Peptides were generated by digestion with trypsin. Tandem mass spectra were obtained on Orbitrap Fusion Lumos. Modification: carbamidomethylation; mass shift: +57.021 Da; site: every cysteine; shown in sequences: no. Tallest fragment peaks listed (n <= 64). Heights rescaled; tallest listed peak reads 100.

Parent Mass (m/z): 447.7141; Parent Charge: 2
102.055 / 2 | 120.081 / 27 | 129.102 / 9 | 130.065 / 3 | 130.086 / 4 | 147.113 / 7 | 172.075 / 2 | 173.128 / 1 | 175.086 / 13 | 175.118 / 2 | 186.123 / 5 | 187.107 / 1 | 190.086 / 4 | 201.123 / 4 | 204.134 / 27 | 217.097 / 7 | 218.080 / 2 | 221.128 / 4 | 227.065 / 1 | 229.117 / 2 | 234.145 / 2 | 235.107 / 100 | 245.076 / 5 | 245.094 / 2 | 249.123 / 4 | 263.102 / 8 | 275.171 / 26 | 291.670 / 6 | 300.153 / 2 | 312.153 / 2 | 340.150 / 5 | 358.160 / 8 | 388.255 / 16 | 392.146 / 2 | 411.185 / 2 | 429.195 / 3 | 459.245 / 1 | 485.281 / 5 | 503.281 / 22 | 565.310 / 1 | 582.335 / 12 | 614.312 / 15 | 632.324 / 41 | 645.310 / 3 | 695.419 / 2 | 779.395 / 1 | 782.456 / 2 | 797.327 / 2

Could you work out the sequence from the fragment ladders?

Given a precursor m/z of 447.7141 and a charge of 2+, the neutral mass equals 893.414 Da.

Stepping through the y ions from the C-terminus, beginning from water plus a proton (19.018):
y1 147.113: +128.095 = K
y2 204.134: +57.021 = G
y3 275.171: +71.037 = A
y4 388.255: +113.084 = L/I
y5 503.281: +115.026 = D
y6 632.324: +129.043 = E
y7 779.395: +147.071 = F
From the final y ion to the full peptide (MH+): 115.03 = D

Starting from a proton (1.007), the b series reads from the N-terminus:
b2 263.102: +262.095 = a gap that may be D + F, or M + M (this step gives no order)
b3 392.146: +129.044 = E

Result: DFEDLAGK, 893.413 Da (calculated). The ladders do not distinguish L from I.

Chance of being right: 0.99
Assigned peaks: 102.055 is imm E; 120.081 is imm F; 129.102 is y1-H2O; 130.086 is y1-NH3; 147.113 is y1; 186.123 is y2-H2O; 187.107 is y2-NH3; 201.123 is int DL-CO; 204.134 is y2; 227.065 is int ED-H2O; 229.117 is int DL; 235.107 is a2; 245.076 is int ED; 245.094 is b2-H2O; 263.102 is b2; 275.171 is y3; 300.153 is int DLA; 340.150 is int EDL-H2O; 358.160 is int EDL; 388.255 is y4; 392.146 is b3; 429.195 is int EDLA; 503.281 is y5; 614.312 is y6-H2O; 632.324 is y6; 779.395 is y7